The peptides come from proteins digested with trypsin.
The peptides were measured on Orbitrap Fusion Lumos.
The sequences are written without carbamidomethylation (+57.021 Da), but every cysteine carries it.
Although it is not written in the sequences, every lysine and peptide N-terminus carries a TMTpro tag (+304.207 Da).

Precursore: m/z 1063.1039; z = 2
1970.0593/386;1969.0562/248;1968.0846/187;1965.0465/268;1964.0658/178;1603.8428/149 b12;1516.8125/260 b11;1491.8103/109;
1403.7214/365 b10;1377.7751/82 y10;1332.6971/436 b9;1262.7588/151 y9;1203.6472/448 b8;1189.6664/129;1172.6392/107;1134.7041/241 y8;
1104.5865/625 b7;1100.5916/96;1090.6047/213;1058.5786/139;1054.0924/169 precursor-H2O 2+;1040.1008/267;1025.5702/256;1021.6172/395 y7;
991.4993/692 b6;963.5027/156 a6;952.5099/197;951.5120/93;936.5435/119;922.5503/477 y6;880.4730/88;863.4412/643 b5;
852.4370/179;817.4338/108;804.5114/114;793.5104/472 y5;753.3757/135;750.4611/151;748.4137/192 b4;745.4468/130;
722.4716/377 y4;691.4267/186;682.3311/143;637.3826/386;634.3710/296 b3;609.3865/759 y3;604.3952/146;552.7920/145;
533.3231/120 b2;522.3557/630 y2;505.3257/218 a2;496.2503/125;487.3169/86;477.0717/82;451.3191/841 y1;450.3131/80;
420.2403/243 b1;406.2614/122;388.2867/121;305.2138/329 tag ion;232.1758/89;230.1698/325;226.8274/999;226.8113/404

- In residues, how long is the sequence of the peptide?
  Its length is 14 residues.

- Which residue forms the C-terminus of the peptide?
  Lysine (K).

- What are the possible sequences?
  S[Formyl]LTNDQIVEALSAK - good